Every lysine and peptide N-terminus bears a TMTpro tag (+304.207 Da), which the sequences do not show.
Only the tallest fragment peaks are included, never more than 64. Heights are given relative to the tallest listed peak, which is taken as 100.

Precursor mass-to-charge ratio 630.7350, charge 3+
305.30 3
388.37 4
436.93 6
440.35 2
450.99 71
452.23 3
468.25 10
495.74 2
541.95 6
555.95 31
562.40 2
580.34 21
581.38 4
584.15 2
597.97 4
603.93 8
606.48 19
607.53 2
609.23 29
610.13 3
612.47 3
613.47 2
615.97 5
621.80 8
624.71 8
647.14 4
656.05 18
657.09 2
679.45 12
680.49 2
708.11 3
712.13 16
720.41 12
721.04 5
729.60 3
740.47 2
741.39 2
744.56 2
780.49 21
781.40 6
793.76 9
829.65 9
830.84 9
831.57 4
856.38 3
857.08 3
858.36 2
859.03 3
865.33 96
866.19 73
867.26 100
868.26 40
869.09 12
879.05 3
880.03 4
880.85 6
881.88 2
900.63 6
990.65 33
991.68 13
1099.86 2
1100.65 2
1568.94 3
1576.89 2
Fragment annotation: 580.34 y2 +EK, 679.45 y3 +V, 780.49 y4 +T, 990.65 y6 +PI, 712.13 y7 2+ +K, 468.25 b1 +Y, 900.63 b2 +K, 450.99 b2 2+, 555.95 b4 2+ +PI, 606.48 b5 2+ +T, 656.05 b6 2+ +V, 720.41 b7 2+ +E, 440.35 a1, 624.71 parent-H2O 3+, 581.38 y2 iso1, 680.49 y3 iso1, 781.40 y4 iso1, 991.68 y6 iso1
ID: YKPITVEK [very strong, 99%]
Modified residues: only the fixed ones
Precursor error: +1.3 ppm
Neutral mass: 1889.183 Da

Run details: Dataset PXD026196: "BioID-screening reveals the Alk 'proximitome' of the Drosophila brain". The sample was obtained from Drosophila melanogaster. The study maps proteins in proximity to the receptor tyrosine kinase Alk in the Drosophila larval brain by in vivo proximity labelling with BirA*, TurboID and miniTurbo fused to endogenous Alk via CRISPR/Cas9 knock-in. Biotinylated proteins were enriched on streptavidin and quantified by multiplexed TMTpro LC-MS/MS against control brains. Recorded for this sample: material: larval brain; extract: streptavidin pull-down of biotinylated proteins. Proteins were cut into peptides with trypsin. MS2 spectra: CID, acquired on Orbitrap Fusion Lumos. Fragment tolerance: 0.5 m/z.